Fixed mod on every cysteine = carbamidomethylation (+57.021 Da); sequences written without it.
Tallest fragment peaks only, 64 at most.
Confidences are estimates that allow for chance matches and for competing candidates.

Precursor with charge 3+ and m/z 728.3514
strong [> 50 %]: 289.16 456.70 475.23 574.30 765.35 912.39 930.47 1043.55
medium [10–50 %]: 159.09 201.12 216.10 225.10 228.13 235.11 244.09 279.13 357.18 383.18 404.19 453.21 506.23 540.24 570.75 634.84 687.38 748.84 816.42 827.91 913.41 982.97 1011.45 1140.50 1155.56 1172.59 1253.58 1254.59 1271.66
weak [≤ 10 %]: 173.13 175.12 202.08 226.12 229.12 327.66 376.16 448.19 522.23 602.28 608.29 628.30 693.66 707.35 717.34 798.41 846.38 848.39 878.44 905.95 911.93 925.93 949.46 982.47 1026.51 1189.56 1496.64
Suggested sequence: HSLDSPQM[+15.9949]VELNELVADNR
Assignment confidence: 0.99
Modifications: oxidation on M8 | Molecular formula: C90H147N27O34S | Calculated mass: 2182.0324 Da | Mass error: -0.0 ppm | Bond coverage: 15 of 18 | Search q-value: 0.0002
Assignments:
SL-CO internal	173.13
y1	175.12
SL internal	201.12
NE-CO internal	216.10
b2	225.10
PQ internal	226.12
LN internal	228.13
LD internal	229.12
NE internal	244.09
y5-NH3++	279.13
y2	289.16
ELN internal	357.18
M[+15.9949]VE internal	376.16
b7++	383.18
y3	404.19
b8-NH3++	448.19
b4	453.21
b8++	456.70
y4	475.23
b9++	506.23
b5-H2O	522.23
b5	540.24
b10++	570.75
y5	574.30
y6	687.38
b13++	748.84
b7	765.35
y7-H2O	798.41
y7	816.42
b8-CH4SO	848.39
b8	912.39
y8	930.47
b9	1011.45
y9	1043.55
b10	1140.50
y10-NH3	1155.56
y10	1172.59
b11	1253.58
b11 M+1	1254.59
y11	1271.66

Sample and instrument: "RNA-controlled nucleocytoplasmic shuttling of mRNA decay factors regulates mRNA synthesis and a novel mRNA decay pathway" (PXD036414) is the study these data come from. The sample is from Saccharomyces cerevisiae. Experimental condition: treatment: anti-FLAG pull-down (bait Xrn1-FLAG); extract: SDS-PAGE in-gel tryptic digest. The proteins were cleaved with trypsin. These are HCD spectra acquired on Q Exactive.